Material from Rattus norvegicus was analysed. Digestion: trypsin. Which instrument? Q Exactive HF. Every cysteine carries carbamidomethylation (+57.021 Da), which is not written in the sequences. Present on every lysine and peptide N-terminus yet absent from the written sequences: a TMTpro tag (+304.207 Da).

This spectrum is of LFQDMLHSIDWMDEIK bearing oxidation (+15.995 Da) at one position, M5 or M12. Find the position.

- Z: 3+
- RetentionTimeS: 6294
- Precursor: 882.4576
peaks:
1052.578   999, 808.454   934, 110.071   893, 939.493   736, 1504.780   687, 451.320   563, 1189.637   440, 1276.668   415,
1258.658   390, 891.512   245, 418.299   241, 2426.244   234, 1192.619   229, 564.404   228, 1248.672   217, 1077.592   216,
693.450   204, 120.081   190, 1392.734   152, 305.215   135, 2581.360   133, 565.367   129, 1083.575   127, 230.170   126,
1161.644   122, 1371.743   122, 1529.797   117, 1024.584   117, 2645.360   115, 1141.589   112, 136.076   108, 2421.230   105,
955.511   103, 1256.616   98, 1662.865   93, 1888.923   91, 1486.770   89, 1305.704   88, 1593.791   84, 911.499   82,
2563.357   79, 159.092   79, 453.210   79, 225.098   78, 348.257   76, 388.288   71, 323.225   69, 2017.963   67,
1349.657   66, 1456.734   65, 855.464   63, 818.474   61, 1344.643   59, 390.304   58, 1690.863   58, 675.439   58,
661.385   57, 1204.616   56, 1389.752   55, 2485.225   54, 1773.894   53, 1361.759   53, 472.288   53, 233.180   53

Looking at b_5 at 939.493, b_6 at 1052.578 and b_10 at 1504.780, the match is with M12, not with M5. Answer: M12 (LFQDMLHSIDWM(+15.99)DEIK).

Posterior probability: 0.99
Explained peaks:
  110.071 Imm-H
  120.081 Imm-F
  159.092 Imm-W
  225.098 HS internal
  305.215 whole tag
  390.304 a_1
  418.299 b_1
  451.320 y_1
  453.210 HSID internal
  564.404 y_2
  565.367 b_2
  675.439 y_3-H2O
  693.450 y_3
  808.454 b_4
  891.512 y_5-CH4SO
  911.499 a_5
  939.493 b_5
  955.511 y_5
  1024.584 a_6
  1052.578 b_6
  1077.592 y_6-CH4SO
  1141.589 y_6
  1161.644 a_7
  1189.637 b_7
  1192.619 y_7-CH4SO
  1248.672 a_8
  1256.616 y_7
  1258.658 b_8-H2O
  1276.668 b_8
  1305.704 y_8-CH4SO
  1361.759 a_9
  1371.743 b_9-H2O
  1389.752 b_9
  1392.734 y_9-CH4SO
  1456.734 y_9
  1486.770 b_10-H2O
  1504.780 b_10
  1529.797 y_10-CH4SO
  1593.791 y_10
  1662.865 a_11
  1690.863 b_11
  1773.894 b_12-CH4SO
  1888.923 b_13-CH4SO
  2017.963 b_14-CH4SO
  2645.360 p